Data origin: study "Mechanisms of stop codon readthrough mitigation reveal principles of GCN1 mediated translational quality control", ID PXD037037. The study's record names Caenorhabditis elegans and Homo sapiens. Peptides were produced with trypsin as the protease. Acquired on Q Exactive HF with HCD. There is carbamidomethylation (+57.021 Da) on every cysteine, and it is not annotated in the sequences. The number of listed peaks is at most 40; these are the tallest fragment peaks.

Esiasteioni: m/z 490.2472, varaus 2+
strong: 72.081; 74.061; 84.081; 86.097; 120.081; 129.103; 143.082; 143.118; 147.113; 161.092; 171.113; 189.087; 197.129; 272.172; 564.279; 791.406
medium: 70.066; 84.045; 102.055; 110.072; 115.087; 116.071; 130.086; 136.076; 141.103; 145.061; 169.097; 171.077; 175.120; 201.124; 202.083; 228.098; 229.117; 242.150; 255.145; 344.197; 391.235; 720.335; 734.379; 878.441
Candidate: TSGGLYEPR, almost certain
Calculated monoisotopic mass: 978.4771 Da; Mass error: +2.8 ppm; Explained intensity: 59%; Cleavages seen: 6 of 8; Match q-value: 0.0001; From protein: Low-density lipoprotein receptor-related protein (lrp-1, Q04833); Observed mass: 978.480 Da; Residues the ladder does not order: G4-L5, Y6-E7
Peak assignments: 70.066 imm. P, 74.061 a1, 84.045 imm. E-18, 86.097 imm. L/I, 102.055 imm. E, 136.076 imm. Y, 143.118 internal-GL-28, 145.061 internal-SG, 161.092 a2, 171.077 b2-18, 171.113 internal-GL, 175.120 y1, 189.087 b2, 202.083 internal-SGG, 228.098 b3-18, 255.145 y2-17, 272.172 y2, 564.279 y4, 734.379 y6, 791.406 y7, 878.441 y8